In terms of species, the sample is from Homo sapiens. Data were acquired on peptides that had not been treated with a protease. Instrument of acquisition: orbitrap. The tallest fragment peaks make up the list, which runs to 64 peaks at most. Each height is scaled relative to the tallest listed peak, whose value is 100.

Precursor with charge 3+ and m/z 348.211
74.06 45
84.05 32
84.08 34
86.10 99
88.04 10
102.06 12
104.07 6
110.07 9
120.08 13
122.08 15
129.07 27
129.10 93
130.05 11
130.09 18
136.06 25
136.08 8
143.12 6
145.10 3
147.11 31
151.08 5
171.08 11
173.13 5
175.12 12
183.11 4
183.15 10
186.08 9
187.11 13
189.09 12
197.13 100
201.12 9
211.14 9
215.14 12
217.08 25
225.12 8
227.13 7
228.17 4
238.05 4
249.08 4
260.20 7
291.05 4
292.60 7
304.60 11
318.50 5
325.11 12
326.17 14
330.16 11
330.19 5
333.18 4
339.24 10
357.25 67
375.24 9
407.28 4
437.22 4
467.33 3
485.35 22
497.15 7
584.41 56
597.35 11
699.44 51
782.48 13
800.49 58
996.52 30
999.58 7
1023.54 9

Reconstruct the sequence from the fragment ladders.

In neutral form, the 3+ precursor at m/z 348.211 has a mass of 1041.611 Da.

y fragments, read from the C-terminus, starting with one water and one proton (19.018):
y1 147.11: +128.09 = K
y2 260.20: +113.09 = L/I
y3 357.25: +97.05 = P
y4 485.35: +128.10 = K
y5 584.41: +99.06 = V
y6 699.44: +115.03 = D
y7 800.49: +101.05 = T
The last y ion falls 242.13 short of MH+, which corresponds to a gap that fits E + L/I, or K + N (order open)

Partial sequence: [242.13]TDVKPLK. Any L could be I.

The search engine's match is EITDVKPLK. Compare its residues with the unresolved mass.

242.13 Da is EI, whose residues add up to 242.127.
Peptide mass: 1041.607 Da (calculated).

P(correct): 0.99
Peak annotations:
86.10 → immonium L/I
129.10 → y1-H2O
357.25 → y3
800.49 → y7
584.41 → y5
699.44 → y6
74.06 → y1++
84.08 → immonium K-NH3
84.05 → immonium E-H2O
147.11 → y1
217.08 → internal TD
485.35 → y4
130.09 → y1-NH3
326.17 → b3-H2O
782.48 → y7-H2O
189.09 → internal TD-CO
215.14 → a2
102.06 → a1
183.15 → internal PL-CO
339.24 → y3-H2O
88.04 → immonium D
211.14 → internal PL
225.12 → b2-H2O
260.20 → y2
228.17 → internal VK
467.33 → y4-H2O